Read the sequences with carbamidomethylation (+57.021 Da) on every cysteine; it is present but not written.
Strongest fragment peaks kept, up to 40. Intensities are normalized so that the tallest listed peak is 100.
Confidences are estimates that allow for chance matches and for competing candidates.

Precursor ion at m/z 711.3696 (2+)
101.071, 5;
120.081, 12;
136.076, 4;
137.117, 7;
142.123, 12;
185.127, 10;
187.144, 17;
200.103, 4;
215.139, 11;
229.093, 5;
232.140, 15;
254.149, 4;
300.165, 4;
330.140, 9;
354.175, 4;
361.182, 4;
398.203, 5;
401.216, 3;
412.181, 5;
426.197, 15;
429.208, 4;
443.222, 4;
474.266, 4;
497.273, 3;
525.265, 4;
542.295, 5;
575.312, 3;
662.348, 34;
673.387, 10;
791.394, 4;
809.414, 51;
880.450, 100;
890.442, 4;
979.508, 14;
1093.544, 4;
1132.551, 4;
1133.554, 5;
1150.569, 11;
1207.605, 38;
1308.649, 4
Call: LTGGNVAFSTLEGR (confident)
Mods: none
Monoisotopic mass: 1420.7310 Da
Matched intensity: 74%
Cleavages seen: 10 of 13
Observed mass: 1420.725 Da
Order taken from the database: G3-N5, G13-R14
Labelled peaks: 232.14 (y2 +GR); 361.18 (y3 +E); 474.27 (y4 +L); 575.31 (y5 +T); 662.35 (y6 +S); 809.41 (y7 +F); 880.45 (y8 +A); 1207.61 (y12); 1308.65 (y13 +T); 215.14 (b2 +LT); 443.22 (b5 +GGN); 542.30 (b6 +V); 1133.55 (y11-NH3); 254.15 (b3-H2O); 426.20 (b5-NH3); 525.27 (b6-NH3); 187.14 (a2); 229.09 (GGN internal); 330.14 (TGGN internal); 120.08 (immonium F)

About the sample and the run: Biological source: Homo sapiens. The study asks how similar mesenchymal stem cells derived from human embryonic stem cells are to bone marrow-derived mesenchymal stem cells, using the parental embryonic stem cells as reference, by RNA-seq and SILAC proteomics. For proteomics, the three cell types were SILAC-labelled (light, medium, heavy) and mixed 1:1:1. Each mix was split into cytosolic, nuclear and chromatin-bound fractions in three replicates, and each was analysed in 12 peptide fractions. Experimental condition: material: cultured cells; method: SILAC triplex (light, medium, heavy), Q Exactive HCD DDA; mixed cell types: embryonic stem cells, embryonic stem cell-derived MSC, bone marrow-derived MSC; extract: chromatin-bound protein fraction; fraction: 6. Fragmentation by HCD.